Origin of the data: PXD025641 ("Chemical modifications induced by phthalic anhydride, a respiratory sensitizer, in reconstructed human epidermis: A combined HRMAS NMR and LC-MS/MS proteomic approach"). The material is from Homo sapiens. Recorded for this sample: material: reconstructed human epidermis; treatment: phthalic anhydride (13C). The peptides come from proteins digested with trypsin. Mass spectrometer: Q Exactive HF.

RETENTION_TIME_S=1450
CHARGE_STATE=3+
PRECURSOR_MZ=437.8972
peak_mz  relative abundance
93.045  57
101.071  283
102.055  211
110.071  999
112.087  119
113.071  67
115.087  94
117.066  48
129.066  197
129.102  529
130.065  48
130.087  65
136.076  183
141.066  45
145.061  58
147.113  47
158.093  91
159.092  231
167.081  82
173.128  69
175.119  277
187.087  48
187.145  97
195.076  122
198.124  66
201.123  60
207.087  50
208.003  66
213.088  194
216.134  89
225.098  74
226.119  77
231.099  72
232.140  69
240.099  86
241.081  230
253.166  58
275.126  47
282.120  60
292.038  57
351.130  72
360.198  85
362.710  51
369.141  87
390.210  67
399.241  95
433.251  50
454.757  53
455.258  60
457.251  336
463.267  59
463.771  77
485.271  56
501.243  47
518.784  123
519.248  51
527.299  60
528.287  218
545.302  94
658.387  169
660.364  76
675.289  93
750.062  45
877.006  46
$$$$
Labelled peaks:
101.07: immonium Q
102.06: a1
112.09: immonium R-NH3
158.09: y1-NH3
175.12: y1
231.10: a2
241.08: b2-H2O
369.14: b3-H2O
399.24: y6²⁺
454.76: y7-NH3²⁺
455.26: y7-NH3²⁺ M+1
463.27: y7²⁺
518.78: y8-NH3²⁺
527.30: y8²⁺
528.29: y4
ID: EEQQLRPQQR, probability 0.99
Mods: none
Formula: C53H90N20O19
Theoretical neutral mass: 1310.6691 Da
Precursor error: +0.5 ppm
Intensity explained: 27%
Bonds covered: 5 of 9
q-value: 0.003
From protein: Trichohyalin (TCHH, Q07283)
Observed mass: 1310.670 Da
Residues the ladder does not order: L5-R6, P7-Q9